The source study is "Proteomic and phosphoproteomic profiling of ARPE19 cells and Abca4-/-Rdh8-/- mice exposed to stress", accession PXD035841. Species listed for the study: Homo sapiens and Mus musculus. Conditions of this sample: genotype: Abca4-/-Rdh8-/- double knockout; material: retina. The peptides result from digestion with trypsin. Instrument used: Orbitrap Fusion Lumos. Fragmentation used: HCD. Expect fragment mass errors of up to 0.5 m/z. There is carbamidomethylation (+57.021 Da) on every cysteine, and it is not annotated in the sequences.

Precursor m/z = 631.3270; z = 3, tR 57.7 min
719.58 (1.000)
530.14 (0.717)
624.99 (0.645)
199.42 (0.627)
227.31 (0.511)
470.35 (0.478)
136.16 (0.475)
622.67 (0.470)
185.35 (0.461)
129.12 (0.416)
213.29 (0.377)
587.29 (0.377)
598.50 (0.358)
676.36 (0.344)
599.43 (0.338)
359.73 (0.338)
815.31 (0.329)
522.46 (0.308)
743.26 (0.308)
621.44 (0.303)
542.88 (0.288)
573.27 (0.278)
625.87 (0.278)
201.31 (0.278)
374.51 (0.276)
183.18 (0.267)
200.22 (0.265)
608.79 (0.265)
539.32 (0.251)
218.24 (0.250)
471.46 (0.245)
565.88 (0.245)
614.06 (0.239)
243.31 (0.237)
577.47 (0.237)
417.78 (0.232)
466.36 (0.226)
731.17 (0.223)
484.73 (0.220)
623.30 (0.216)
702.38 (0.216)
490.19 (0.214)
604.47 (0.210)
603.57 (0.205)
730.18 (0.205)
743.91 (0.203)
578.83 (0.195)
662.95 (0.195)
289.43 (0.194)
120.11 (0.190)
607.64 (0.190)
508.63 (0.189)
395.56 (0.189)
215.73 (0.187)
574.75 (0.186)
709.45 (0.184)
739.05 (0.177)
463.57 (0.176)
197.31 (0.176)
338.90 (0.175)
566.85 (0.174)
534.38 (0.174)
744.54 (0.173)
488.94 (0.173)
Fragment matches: 129.12 [y1-H2O], 136.16 [Y immonium], 185.35 [a2], 213.29 [b2], 218.24 [y2], 289.43 [y3], 466.36 [b9(2+)], 530.14 [y10(2+)], 573.27 [y11(2+) or y5-H2O], 587.29 [b11(2+)], 608.79 [y12(2+)], 676.36 [b6], 719.58 [y7]
Leading candidate: LVADNYASPELGAK[Carbamyl]MAAK
Reliability: less likely, 25%
Other contenders: LVADNYASPELGAKMAAK[Carbamyl] - less likely, 5%; another sequence or form - more likely than not, 70%
The fragments leave the site open.